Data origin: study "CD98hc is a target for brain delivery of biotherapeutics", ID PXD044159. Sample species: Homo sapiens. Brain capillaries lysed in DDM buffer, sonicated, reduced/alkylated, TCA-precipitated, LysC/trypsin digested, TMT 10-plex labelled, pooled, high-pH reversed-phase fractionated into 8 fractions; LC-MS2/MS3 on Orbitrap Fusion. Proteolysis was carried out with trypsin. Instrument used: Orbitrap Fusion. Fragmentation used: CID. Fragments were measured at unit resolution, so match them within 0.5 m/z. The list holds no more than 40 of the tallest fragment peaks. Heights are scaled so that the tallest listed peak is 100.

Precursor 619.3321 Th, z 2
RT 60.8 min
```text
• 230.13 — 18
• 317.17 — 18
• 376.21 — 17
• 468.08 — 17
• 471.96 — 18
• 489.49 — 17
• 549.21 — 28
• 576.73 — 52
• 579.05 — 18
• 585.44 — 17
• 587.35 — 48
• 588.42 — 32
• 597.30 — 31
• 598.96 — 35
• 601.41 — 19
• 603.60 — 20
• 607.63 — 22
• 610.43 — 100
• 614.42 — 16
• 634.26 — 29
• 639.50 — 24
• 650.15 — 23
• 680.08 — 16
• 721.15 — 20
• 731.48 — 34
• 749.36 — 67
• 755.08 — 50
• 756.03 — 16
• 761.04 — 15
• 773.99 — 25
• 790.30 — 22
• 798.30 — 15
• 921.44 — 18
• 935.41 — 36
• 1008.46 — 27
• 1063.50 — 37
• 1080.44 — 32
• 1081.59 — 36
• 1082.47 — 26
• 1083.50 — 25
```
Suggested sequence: (tmt)-SMTTVWQR
Estimated probability: 99%
Calculated monoisotopic mass: 1236.6488 Da
Precursor mass error: +0.7 ppm
Share of listed intensity explained: 31%
Cleavages seen: 7 of 7
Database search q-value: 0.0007
Peaks accounted for: 317.17 [b1]; 549.21 [b3]; 610.43 [p-H2O^2+]; 650.15 [b4]; 749.36 [b5]; 790.30 [y6]; 921.44 [y7]; 935.41 [b6]; 1063.50 [b7]